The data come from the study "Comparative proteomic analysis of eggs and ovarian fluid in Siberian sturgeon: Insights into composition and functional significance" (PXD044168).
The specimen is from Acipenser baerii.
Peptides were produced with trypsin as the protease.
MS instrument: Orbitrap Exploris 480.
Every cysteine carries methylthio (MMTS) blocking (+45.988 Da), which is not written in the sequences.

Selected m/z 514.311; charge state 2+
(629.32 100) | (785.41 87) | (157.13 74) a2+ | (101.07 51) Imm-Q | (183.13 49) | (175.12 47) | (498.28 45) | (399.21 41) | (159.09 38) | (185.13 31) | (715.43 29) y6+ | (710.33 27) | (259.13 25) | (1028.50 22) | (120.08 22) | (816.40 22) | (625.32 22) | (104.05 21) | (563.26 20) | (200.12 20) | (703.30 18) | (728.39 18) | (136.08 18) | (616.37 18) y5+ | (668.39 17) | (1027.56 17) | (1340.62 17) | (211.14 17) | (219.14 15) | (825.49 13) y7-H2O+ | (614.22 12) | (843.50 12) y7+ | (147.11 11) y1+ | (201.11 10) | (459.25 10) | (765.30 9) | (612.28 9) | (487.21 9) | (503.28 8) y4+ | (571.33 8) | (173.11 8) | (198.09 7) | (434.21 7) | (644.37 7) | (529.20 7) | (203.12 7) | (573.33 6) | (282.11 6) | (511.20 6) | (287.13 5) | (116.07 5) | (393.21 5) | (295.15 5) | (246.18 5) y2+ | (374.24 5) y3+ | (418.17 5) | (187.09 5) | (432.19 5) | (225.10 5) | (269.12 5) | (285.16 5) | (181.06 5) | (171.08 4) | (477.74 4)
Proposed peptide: ALQVLEQVK
Conf.: 90%
Alternative assignments: nothing close
Share of listed intensity explained: 19%
Backbone bonds with an ion: 7 of 8
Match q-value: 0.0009